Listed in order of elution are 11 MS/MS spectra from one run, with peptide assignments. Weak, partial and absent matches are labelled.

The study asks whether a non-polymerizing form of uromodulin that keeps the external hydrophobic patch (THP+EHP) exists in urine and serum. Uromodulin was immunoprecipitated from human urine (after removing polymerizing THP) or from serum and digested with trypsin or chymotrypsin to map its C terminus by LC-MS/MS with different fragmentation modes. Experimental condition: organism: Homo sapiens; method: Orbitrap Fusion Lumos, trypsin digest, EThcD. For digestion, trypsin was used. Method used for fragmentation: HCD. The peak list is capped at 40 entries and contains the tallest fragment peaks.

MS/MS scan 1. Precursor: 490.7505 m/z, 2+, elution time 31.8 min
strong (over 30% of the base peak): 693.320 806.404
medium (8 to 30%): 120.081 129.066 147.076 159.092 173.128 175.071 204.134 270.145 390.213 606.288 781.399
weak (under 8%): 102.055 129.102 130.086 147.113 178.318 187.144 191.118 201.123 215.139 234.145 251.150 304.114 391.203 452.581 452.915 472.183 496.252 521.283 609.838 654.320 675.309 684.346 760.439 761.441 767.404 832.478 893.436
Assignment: QAPYAQFR [fairly high, 90%]
Ions assigned: 120.081 -> immonium F | 391.203 -> y6²⁺ | 521.283 -> y4 | 684.346 -> y5 | 781.399 -> y6
Probable second peptide in the scan: SSISDTWGK, charge 2, m/z 490.74; its peaks: 147.113 -> y1 | 175.071 -> b2 | 204.134 -> y2 | 390.213 -> y3 | 606.288 -> y5 | 693.320 -> y6 | 806.404 -> y7 | 893.436 -> y8

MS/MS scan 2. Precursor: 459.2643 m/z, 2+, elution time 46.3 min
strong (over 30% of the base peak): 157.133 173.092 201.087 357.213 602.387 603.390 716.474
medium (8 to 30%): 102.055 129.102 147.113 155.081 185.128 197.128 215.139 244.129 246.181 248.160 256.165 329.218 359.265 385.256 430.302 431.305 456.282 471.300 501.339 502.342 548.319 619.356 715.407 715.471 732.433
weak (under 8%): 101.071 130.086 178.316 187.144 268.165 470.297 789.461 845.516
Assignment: GAGLAYPIR [fairly high, 90%]
Ions assigned: 101.071 -> a2 | 385.256 -> y3 | 548.319 -> y4 | 619.356 -> y5 | 715.407 -> y6-NH3 | 732.433 -> y6 | 789.461 -> y7

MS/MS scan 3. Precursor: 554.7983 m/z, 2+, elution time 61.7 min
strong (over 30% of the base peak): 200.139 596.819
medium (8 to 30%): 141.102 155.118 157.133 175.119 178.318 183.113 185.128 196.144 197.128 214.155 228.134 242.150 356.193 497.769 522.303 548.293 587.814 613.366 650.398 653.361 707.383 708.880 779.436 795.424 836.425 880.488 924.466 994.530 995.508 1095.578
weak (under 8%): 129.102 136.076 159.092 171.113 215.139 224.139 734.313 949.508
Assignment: LAESFETALK [fairly high, 90%]
Ions assigned: 129.102 -> y1-H2O | 157.133 -> a2 | 185.128 -> b2 | 795.424 -> y7 | 924.466 -> y8 | 995.508 -> y9

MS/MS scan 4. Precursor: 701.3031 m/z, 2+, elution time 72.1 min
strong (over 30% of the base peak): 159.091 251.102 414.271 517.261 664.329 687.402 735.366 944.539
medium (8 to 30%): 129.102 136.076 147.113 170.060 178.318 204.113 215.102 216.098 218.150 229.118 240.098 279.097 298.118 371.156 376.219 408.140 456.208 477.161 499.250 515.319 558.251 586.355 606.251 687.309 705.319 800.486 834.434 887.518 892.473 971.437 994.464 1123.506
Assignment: DYEC(cam)VAFPGTDK [high, 99%]
Ions assigned: 129.102 -> y1-H2O | 136.076 -> immonium Y | 147.113 -> y1 | 251.102 -> a2 | 279.097 -> b2 | 371.156 -> PGTD internal | 408.140 -> b3 | 499.250 -> y5-H2O | 517.261 -> y5 | 664.329 -> y6 | 735.366 -> y7 | 834.434 -> y8 | 994.464 -> y9 | 1123.506 -> y10

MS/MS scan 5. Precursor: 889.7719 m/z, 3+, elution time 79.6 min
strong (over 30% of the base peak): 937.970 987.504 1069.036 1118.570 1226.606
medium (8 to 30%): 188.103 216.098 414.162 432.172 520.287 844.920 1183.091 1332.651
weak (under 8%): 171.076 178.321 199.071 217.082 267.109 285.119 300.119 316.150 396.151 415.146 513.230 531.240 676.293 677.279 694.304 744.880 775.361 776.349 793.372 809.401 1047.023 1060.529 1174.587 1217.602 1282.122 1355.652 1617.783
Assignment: NTSEVYVVSAERPAGSTANVDFTPR [fairly high, 90%]
Ions assigned: 188.103 -> a2 | 199.071 -> b2-NH3 | 216.098 -> b2 | 217.082 -> SE internal | 285.119 -> b3-H2O | 316.150 -> SEV internal | 414.162 -> b4-H2O | 415.146 -> b4-NH3 | 432.172 -> b4 | 513.230 -> b5-H2O | 520.287 -> y4 | 531.240 -> b5 | 676.293 -> b6-H2O | 677.279 -> b6-NH3 | 694.304 -> b6 | 744.880 -> y14²⁺ | 775.361 -> b7-H2O | 776.349 -> b7-NH3 | 793.372 -> b7 | 809.401 -> y15²⁺ | 844.920 -> y16²⁺ | 937.970 -> y18²⁺ | 987.504 -> y19²⁺ | 1060.529 -> y20-NH3²⁺ | 1069.036 -> y20²⁺ | 1118.570 -> y21²⁺ | 1174.587 -> y22-NH3²⁺ | 1183.091 -> y22²⁺ | 1226.606 -> y23²⁺ | 1332.651 -> y13 | 1617.783 -> y15

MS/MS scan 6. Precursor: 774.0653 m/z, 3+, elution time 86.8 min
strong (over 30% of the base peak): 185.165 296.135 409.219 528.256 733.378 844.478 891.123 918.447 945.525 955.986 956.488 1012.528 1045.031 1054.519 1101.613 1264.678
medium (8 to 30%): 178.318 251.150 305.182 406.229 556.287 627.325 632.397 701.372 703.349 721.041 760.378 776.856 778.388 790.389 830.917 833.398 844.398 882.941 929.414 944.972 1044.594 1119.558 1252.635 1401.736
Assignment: TGHLFAYQHYGVTPDILTSAK via the M+1 peak [fairly high, 90%]
Ions assigned: 251.150 -> HL internal | 296.135 -> b3 | 305.182 -> y3 | 406.229 -> y4 | 409.219 -> b4 | 528.256 -> b9²⁺ | 556.287 -> b5 | 627.325 -> b6 | 632.397 -> y6 | 701.372 -> y13²⁺ | 721.041 -> y19³⁺ | 790.389 -> b7 | 844.398 -> b15²⁺ | 844.478 -> y8 | 918.447 -> b8 | 945.525 -> y9 | 955.986 -> y17²⁺ | 956.488 -> y17²⁺ isotope | 1012.528 -> y18²⁺ | 1044.594 -> y10 | 1101.613 -> y11 | 1264.678 -> y12 | 1401.736 -> y13

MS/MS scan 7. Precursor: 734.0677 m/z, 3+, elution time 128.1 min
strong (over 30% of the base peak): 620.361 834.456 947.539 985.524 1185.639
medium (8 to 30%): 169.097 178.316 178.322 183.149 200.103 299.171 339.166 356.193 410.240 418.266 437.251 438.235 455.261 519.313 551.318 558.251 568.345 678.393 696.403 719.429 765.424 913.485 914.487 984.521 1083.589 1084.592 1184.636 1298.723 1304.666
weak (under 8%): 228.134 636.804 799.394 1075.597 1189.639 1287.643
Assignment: QAVGVLQSLDNQIDVTTGTLK [high, 99%]
Ions assigned: 200.103 -> b2 | 228.134 -> AVG internal | 299.171 -> b3 | 339.166 -> b4-NH3 | 356.193 -> b4 | 418.266 -> y4 | 437.251 -> b5-H2O | 438.235 -> b5-NH3 | 455.261 -> b5 | 519.313 -> y5 | 551.318 -> b6-NH3 | 568.345 -> b6 | 620.361 -> y6 | 678.393 -> b7-H2O | 696.403 -> b7 | 719.429 -> y7 | 765.424 -> b8-H2O | 834.456 -> y8 | 914.487 -> y17-NH3²⁺ | 947.539 -> y9 | 1075.597 -> y10 | 1189.639 -> y11 | 1287.643 -> y12-NH3 | 1304.666 -> y12

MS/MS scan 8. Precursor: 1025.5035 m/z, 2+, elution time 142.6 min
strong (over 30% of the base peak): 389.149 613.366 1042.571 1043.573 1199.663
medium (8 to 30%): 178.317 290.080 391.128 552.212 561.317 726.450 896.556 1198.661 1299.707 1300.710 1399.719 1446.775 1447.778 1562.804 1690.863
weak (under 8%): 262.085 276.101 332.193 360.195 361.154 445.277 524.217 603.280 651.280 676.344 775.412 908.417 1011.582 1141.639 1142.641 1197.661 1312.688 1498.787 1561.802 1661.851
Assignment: C(cam)EVYVSDWDGIIPALNAK [high, 99%]
Ions assigned: 262.085 -> a2 | 290.080 -> b2 | 332.193 -> y3 | 361.154 -> a3 | 389.149 -> b3 | 445.277 -> y4 | 524.217 -> a4 | 552.212 -> b4 | 613.366 -> y6 | 651.280 -> b5 | 726.450 -> y7 | 896.556 -> y9 | 1011.582 -> y10 | 1197.661 -> y11 | 1312.688 -> y12 | 1399.719 -> y13 | 1498.787 -> y14 | 1661.851 -> y15
Probable second peptide in the scan: VLM(ox)QDFTGVPAVVDLAAMR, charge 2, m/z 1025.03; its peaks: 360.195 -> b3 | 561.317 -> y5 | 603.280 -> b5 | 676.344 -> y6 | 775.412 -> y7 | 908.417 -> b8 | 1042.571 -> y10 | 1141.639 -> y11 | 1198.661 -> y12 | 1299.707 -> y13 | 1446.775 -> y14 | 1561.802 -> y15

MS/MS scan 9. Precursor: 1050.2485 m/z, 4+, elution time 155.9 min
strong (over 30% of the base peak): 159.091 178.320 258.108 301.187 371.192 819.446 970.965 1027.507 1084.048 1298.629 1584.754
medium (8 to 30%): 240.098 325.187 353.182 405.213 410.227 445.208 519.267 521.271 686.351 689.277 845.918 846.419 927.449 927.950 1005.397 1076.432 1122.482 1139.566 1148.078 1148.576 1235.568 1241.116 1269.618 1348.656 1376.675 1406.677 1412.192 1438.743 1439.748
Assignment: EQLPAFEDEMNAAGVDWQLLSYGGAVHSFTDPHANVPGK [fairly high, 90%]
Ions assigned: 159.091 -> immonium W | 240.098 -> b2-H2O | 258.108 -> b2 | 301.187 -> y3 | 353.182 -> b3-H2O | 371.192 -> b3 | 410.227 -> y8²⁺ | 445.208 -> PAFE internal | 519.267 -> PHANV internal | 521.271 -> b5-H2O | 686.351 -> b6 | 689.277 -> PAFEDE internal | 819.446 -> y8 | 845.918 -> y17²⁺ | 846.419 -> y17²⁺ isotope | 927.449 -> y18²⁺ | 927.950 -> y18²⁺ isotope | 970.965 -> y19²⁺ | 1027.507 -> y20²⁺ | 1084.048 -> y21²⁺ | 1139.566 -> y22-NH3²⁺ | 1148.078 -> y22²⁺ | 1148.576 -> y22²⁺ isotope | 1241.116 -> y23²⁺ | 1269.618 -> y12 | 1298.629 -> y24²⁺ | 1376.675 -> y26²⁺ | 1406.677 -> y13 | 1412.192 -> y27²⁺

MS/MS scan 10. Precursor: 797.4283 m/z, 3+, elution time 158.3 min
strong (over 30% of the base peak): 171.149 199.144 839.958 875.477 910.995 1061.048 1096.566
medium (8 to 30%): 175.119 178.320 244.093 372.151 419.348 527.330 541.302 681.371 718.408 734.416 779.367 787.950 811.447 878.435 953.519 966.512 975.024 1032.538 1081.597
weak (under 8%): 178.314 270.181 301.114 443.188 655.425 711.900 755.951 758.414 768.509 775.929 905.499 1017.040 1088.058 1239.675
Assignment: VVAGDQAAGAQLLDMLRPFVYR [high, 99%]
Ions assigned: 171.149 -> a2 | 175.119 -> y1 | 199.144 -> b2 | 244.093 -> DQ internal | 270.181 -> b3 | 301.114 -> GDQ internal | 372.151 -> AGDQ internal | 541.302 -> y8²⁺ | 681.371 -> y5 | 711.900 -> y11²⁺ | 775.929 -> y12²⁺ | 811.447 -> y13²⁺ | 839.958 -> y14²⁺ | 875.477 -> y15²⁺ | 910.995 -> y16²⁺ | 966.512 -> y17-NH3²⁺ | 975.024 -> y17²⁺ | 1032.538 -> y18²⁺ | 1061.048 -> y19²⁺ | 1081.597 -> y8 | 1088.058 -> y20-NH3²⁺ | 1096.566 -> y20²⁺

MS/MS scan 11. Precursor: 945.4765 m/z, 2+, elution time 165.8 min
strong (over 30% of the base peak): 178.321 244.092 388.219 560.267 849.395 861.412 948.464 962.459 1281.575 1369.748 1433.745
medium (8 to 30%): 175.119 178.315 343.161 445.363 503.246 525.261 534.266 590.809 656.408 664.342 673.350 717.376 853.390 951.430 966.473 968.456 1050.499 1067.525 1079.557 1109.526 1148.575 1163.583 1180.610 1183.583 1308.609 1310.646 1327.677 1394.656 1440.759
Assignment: DQVNPGSLILSAEM(ox)MLR [low, 50%]; DQVNPGSLILSAEMM(ox)LR [low, 40%]
The site of the modification is ambiguous.
Ions assigned, assuming the first: 175.119 -> y1 | 244.092 -> b2 | 343.161 -> b3 | 717.376 -> y13²⁺ | 853.390 -> y7 | 948.464 -> y8-H2O | 966.473 -> y8 | 1079.557 -> y9 | 1369.748 -> y13-CH4SO | 1433.745 -> y13